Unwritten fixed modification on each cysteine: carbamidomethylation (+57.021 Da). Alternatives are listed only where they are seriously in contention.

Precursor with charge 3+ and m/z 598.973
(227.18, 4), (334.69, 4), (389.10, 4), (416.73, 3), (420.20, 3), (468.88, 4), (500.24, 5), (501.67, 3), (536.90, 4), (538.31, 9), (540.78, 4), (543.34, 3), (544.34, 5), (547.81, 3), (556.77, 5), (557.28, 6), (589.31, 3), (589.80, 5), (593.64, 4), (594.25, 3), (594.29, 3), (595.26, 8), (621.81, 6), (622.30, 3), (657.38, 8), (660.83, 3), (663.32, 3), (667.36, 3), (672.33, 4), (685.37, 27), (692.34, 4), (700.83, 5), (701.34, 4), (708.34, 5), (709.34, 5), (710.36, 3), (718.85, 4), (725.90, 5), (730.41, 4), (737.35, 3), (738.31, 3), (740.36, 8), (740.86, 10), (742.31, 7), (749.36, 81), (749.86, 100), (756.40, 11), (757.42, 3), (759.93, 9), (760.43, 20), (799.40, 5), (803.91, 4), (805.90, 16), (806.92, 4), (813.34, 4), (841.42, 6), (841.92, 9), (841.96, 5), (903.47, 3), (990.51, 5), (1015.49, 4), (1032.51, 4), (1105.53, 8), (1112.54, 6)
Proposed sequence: LAIPGTHDSFAFYLSR
Confidence: 0.45
Next best: IAIPGTHDSFAFYLSR - 0.45
Neutral mass: 1793.897 Da
Peak labels for the first candidate: 538.31 is y4; 685.37 is y5; 756.40 is y6; 903.47 is y7; 990.51 is y8; 1105.53 is y9; 621.81 is y10++; 672.33 is y11++; 700.83 is y12++; 749.36 is y13++; 805.90 is y14++; 841.42 is y15++; 667.36 is y5-H2O; 663.32 is y11-H2O++; 740.36 is y13-H2O++; 740.86 is y13-NH3++; 749.86 is y13++ isotope; 841.92 is y15++ isotope

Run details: The sample analysed here came from Adineta vaga. Conditions of this sample: material: whole animal soluble protein extract. Digestion enzyme: trypsin. Recorded on timsTOF Pro.